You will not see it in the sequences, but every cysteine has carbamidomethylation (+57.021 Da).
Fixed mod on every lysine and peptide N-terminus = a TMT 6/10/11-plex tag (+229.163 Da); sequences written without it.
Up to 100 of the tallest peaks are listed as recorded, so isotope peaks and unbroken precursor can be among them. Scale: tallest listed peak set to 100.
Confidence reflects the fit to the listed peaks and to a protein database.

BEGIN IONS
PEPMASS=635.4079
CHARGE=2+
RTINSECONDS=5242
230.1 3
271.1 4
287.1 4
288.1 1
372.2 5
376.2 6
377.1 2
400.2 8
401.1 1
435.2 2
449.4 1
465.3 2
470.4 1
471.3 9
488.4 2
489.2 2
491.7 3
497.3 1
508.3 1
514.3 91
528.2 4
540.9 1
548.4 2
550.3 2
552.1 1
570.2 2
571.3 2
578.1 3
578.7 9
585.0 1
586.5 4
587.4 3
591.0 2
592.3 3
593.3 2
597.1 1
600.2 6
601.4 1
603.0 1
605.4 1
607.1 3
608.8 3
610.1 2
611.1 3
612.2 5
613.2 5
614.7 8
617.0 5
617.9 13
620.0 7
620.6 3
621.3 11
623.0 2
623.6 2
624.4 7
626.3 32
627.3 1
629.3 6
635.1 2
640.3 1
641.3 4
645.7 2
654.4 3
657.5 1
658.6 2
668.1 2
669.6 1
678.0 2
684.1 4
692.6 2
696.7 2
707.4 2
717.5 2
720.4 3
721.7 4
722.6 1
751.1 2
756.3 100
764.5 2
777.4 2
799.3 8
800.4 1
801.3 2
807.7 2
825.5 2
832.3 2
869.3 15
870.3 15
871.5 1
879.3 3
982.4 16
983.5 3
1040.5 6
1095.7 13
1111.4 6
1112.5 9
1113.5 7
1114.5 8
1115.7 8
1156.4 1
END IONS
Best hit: GLAGIDLILR
Confidence: very high
Runners-up: none in contention
Mods: only the fixed ones; Chemical formula: C55[13C]4H105N14[15N]O15; Theoretical neutral mass: 1268.8019 Da; Intensity explained: 53%; Backbone bonds with an ion: 8 of 9; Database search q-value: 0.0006; Source protein: Polypeptide N-acetylgalactosaminyltransferase 17 (Galnt17, Q7TT15); Protein positions: 575-584; Taxon: Mus musculus; Observed mass: 1268.801 Da
Ions assigned: b6 (756.3), y4 (514.3), p-H2O²⁺ (626.3), b8 (982.4), b7 (869.3), b9 (1095.7), b3 (471.3), y7 (799.3), y5 (629.3), a2 (372.2), y5-NH3 (612.2), b4 (528.2), b1 (287.1), b5 (641.3), y2-NH3 (271.1), y7+i (800.4)

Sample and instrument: The biological source of the sample is Mus musculus. The digest was prepared with trypsin. Fragmentation used: CID. The fragment scans are low resolution (about ±0.5 m/z).